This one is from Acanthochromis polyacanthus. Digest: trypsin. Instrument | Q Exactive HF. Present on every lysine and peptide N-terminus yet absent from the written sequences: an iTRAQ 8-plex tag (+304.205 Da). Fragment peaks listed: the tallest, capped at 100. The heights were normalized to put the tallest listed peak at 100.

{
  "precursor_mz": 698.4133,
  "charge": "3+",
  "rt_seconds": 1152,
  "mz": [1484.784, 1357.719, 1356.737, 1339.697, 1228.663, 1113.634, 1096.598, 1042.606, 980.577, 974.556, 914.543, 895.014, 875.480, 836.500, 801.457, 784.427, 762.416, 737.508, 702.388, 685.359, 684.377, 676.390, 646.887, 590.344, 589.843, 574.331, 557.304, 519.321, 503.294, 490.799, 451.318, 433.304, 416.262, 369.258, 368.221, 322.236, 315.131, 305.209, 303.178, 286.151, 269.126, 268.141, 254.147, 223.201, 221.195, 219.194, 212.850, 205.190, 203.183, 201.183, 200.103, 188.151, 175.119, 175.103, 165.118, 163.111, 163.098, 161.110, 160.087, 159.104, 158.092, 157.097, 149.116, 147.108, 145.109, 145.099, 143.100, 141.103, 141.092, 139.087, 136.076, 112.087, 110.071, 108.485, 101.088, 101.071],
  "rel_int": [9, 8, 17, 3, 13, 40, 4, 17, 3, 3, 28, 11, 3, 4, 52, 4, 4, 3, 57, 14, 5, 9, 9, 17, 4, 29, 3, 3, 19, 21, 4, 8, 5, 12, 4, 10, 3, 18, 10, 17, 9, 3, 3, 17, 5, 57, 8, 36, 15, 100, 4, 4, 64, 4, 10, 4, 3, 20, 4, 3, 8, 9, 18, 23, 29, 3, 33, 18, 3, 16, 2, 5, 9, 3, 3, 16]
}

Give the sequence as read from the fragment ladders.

With m/z 698.4133 and charge 3+, the precursor has a neutral mass of 2092.218 Da.

We read the y series from the C-terminus, starting from water plus a proton (19.018):
y1 175.119: +156.101 = R
y2 303.178: +128.059 = Q
y3 416.262: +113.084 = L/I
y4 503.294: +87.032 = S
y5 574.331: +71.037 = A
y6 702.388: +128.057 = Q
y7 801.457: +99.069 = V
y8 914.543: +113.086 = L/I
y9 1042.606: +128.063 = Q
y10 1113.634: +71.028 = A
y11 1228.663: +115.029 = D
y12 1356.737: +128.074 = Q
Remainder from the last y ion to MH+: 736.49 = K(+304.21) with the terminal +304.21

matched_peptide = KQDAQLVQASIQR; calculated_mass = 2092.221 Da. Telling L from I takes more than these masses.

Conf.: secure, 99%
Annotation: 101.071 imm(Q), 112.087 imm(R-NH3), 158.092 y_1-NH3, 175.119 y_1, 200.103 int(AQ), 286.151 y_2-NH3, 303.178 y_2, 315.131 int(QDA), 369.258 b_1^2+, 416.262 y_3, 490.799 b_3^2+, 503.294 y_4, 557.304 y_5-NH3, 574.331 y_5, 590.344 b_5^2+, 646.887 b_6^2+, 684.377 y_6-H2O, 685.359 y_6-NH3, 702.388 y_6, 737.508 b_1, 784.427 y_7-NH3, 801.457 y_7, 914.543 y_8, 1042.606 y_9, 1096.598 y_10-NH3, 1113.634 y_10, 1228.663 y_11, 1339.697 y_12-NH3, 1356.737 y_12